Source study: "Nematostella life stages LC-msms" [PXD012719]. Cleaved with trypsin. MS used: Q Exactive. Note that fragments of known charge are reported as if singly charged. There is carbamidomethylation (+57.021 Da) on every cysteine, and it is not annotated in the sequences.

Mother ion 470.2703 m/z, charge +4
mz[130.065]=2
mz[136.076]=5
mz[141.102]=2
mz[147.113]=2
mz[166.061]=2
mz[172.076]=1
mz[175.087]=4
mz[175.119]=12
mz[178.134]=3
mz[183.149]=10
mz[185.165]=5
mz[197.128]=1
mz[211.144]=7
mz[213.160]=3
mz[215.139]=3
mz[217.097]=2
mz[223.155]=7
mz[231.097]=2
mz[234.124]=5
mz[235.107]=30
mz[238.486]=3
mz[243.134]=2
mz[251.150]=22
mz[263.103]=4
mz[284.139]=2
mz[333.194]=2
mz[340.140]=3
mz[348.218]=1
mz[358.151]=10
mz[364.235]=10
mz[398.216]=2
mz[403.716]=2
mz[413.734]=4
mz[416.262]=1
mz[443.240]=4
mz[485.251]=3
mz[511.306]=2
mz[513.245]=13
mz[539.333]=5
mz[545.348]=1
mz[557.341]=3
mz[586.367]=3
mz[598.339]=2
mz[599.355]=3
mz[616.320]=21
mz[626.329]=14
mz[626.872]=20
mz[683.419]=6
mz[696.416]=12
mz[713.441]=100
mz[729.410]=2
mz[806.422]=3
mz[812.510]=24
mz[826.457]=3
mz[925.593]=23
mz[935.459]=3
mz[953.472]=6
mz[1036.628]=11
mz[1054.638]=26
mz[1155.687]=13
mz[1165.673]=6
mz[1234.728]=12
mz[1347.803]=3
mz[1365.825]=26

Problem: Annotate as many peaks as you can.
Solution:
y(6) 713.441
a(2) 235.107
y(9) 1054.638
y(12) 1365.825
y(7) 812.510
y(8) 925.593
internal LH 251.150
y(11)(2+) 626.872
b(5) 626.329
y(10) 1155.687
b(4) 513.245
y(11)-H2O 1234.728
y(6)-NH3 696.416
y(1) 175.119
y(9)-H2O 1036.628
internal LHL 364.235
internal LP-CO 183.149
internal LP 211.144
internal LH-CO 223.155
b(8) 953.472
y(12)(2+) 683.419
internal PATLR 539.333
internal IV-CO 185.165
b(2) 263.103
a(4) 485.251
b(8)-H2O 935.459
internal TL 215.139
y(12)-H2O 1347.803
b(7)-H2O 806.422
internal IV 213.160
y(6)(3+) 238.486
a(5) 598.339
internal EI 243.134
internal FLHL 511.306
internal FLH 398.216
internal TE 231.097
b(7)-H2O(2+) 403.716
y(4) 545.348
y(6)-H2O(2+) 348.218
internal VP 197.128

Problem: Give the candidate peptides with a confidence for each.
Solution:
1. DFLHLPTEIVPATLRR (0.99)

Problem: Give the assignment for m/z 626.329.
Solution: m/z 626.329: b(5), the first 5 residues (DFLHL), charge 1+.

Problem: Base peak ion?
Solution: The ion y(6) gives the peak at m/z 713.441; it corresponds to the last 6 residues (PATLRR), charge 1+.